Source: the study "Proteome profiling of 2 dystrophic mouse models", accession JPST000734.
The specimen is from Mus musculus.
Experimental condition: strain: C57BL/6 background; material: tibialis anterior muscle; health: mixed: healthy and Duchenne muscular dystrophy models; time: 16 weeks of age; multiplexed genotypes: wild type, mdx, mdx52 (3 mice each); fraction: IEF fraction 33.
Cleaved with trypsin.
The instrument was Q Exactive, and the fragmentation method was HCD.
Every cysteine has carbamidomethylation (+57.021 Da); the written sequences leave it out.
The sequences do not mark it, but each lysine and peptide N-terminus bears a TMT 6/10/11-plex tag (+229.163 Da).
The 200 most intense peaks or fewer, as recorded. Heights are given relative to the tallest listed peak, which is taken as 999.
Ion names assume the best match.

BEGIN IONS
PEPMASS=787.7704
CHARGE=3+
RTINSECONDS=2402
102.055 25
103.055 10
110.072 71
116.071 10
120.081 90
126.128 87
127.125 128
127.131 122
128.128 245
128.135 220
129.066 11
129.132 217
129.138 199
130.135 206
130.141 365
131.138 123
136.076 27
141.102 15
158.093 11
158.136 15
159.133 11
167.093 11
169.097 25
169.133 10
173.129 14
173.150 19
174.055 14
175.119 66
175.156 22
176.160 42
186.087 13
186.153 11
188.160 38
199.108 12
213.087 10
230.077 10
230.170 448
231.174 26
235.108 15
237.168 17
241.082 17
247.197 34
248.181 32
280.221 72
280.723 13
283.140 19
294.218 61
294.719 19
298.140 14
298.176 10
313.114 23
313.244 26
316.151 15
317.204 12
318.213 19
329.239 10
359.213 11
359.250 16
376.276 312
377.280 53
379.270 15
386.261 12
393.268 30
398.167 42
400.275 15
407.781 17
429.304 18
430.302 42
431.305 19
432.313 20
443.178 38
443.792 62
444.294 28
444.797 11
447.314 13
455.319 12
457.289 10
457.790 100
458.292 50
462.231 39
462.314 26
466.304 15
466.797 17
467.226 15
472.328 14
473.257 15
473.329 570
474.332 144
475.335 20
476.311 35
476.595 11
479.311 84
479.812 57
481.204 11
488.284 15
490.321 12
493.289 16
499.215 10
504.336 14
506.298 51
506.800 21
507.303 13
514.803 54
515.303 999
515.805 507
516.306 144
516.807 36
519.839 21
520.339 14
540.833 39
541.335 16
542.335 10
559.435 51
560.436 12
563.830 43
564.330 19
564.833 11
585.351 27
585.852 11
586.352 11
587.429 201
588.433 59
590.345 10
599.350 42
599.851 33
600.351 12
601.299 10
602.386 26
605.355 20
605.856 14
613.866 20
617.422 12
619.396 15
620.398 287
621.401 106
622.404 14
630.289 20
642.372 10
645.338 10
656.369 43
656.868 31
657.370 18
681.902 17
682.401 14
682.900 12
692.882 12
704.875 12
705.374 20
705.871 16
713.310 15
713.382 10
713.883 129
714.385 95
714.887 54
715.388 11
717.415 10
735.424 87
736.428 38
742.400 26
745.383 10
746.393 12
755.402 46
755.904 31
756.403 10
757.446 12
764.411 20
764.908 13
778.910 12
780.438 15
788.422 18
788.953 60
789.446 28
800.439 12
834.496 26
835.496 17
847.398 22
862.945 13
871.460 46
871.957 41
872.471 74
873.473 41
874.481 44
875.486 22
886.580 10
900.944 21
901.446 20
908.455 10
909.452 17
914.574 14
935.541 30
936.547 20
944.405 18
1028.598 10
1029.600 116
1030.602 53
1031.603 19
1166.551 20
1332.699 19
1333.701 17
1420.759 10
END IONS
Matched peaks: y1 at 376.276, y2 at 473.329, y2^2+ at 237.168, y3 at 620.398, y4 at 735.424, y5 at 834.496, y6 at 935.541, y10 at 1332.699, b1 at 587.429, b1^2+ at 294.218, b3^2+ at 393.268, b4 at 914.574, b4^2+ at 457.790, b5 at 1029.600, b5^2+ at 515.303, b6^2+ at 563.830, b7^2+ at 599.350, b8^2+ at 656.369, b9^2+ at 713.883, b10^2+ at 764.411, b12^2+ at 871.460, y1-17 at 359.250, y2-18 at 455.319, y3-18 at 602.386, y4-18 at 717.415, y4-18^2+ at 359.213, b5-18^2+ at 506.298, b7-18^2+ at 590.345, b9-18^2+ at 704.875, b9-17^2+ at 705.374, b10-18^2+ at 755.402, b12-17^2+ at 862.945, a1 at 559.435, a4 at 886.580, PA-28 internal at 141.102, AN-28 internal at 158.093, PA internal at 169.097, AN internal at 186.087, PT internal at 199.108, DP internal at 213.087, ND internal at 230.077, PAN internal at 283.140, DTV-18 internal at 298.140, DTV internal at 316.151, DPAN internal at 398.167, PTED internal at 443.178, PANDT internal at 499.215, imm E at 102.055, imm F at 120.081, intact tag at 230.170, reporter at 126.128, reporter at 127.125, reporter at 127.131, reporter at 128.128, reporter at 128.135, reporter at 129.132, reporter at 129.138, reporter at 130.135, reporter at 130.141, reporter at 131.138, intact tag isotope at 231.174, b1^2+ isotope at 294.719, y1 isotope at 377.280, b4^2+ isotope at 458.292, y2 isotope at 474.332, y2 2nd isotope at 475.335, b5-18^2+ isotope at 506.800, b5-18^2+ 2nd isotope at 507.303, b5^2+ isotope at 515.805, b5^2+ 2nd isotope at 516.306, b5^2+ 3rd isotope at 516.807, a1 isotope at 560.436, b6^2+ isotope at 564.330, b6^2+ 2nd isotope at 564.833, b1 isotope at 588.433, b7^2+ isotope at 599.851, b7^2+ 2nd isotope at 600.351, y3 isotope at 621.401, y3 2nd isotope at 622.404, b8^2+ isotope at 656.868, b8^2+ 2nd isotope at 657.370, b9-17^2+ isotope at 705.871, b9^2+ isotope at 714.385, b9^2+ 2nd isotope at 714.887, b9^2+ 3rd isotope at 715.388, y4 isotope at 736.428, b10-18^2+ isotope at 755.904, b10-18^2+ 2nd isotope at 756.403, b10^2+ isotope at 764.908, y5 isotope at 835.496, b12^2+ isotope at 871.957, y6 isotope at 936.547, b5 isotope at 1030.602, b5 2nd isotope at 1031.603, y10 isotope at 1333.701
Peptide matches: {"KPTEDPANDTVDFPK": "99%"}
Mods: only the fixed ones
Chemical formula: C97[13C]12H172N21[15N]3O33
Precursor mass error: +2.6 ppm
Share of listed intensity explained: 78%
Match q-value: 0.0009
Residues whose order the peaks leave open: P2-T3